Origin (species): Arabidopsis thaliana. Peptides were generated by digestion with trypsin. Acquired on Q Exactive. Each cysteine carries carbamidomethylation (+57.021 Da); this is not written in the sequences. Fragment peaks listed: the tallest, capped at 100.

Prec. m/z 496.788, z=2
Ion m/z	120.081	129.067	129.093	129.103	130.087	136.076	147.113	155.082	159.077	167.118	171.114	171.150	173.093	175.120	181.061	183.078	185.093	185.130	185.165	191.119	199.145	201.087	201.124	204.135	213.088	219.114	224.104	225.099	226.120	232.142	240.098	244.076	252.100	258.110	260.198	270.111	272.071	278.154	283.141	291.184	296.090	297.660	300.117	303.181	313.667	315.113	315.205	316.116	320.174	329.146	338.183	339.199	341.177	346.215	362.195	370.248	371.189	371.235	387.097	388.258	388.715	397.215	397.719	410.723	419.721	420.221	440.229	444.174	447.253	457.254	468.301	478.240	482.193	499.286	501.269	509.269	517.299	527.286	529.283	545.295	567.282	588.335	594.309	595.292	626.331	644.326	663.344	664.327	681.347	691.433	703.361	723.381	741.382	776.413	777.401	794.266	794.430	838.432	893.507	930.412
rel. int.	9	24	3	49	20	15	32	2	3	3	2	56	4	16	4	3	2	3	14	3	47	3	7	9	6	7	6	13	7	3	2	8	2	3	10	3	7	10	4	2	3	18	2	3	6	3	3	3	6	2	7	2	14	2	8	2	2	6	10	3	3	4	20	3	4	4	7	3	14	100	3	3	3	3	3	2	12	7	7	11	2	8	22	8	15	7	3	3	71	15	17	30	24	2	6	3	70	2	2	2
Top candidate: VVISHPQGR
ID confidence: very strong, 99%
Chemical formula: C43H73N15O12
Monoisotopic mass: 991.5563 Da
Share of listed intensity explained: 49%
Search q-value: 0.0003
Observed mass: 991.561 Da
Peak labels: a2 at 171.150; y1 at 175.120; b2 at 199.145; internal IS at 201.124; internal SH at 225.099; internal PQ at 226.120; y2 at 232.142; internal PQG at 283.141; y5 2+ at 297.660; internal ISH-H2O at 320.174; internal ISH at 338.183; y6 2+ at 341.177; y7-H2O 2+ at 388.715; y7 2+ at 397.719; y4-NH3 at 440.229; y8 2+ at 447.253; y4 at 457.254; y5 at 594.309; y6 at 681.347; y7-H2O at 776.413; y7-NH3 at 777.401; y7 at 794.430; y8 at 893.507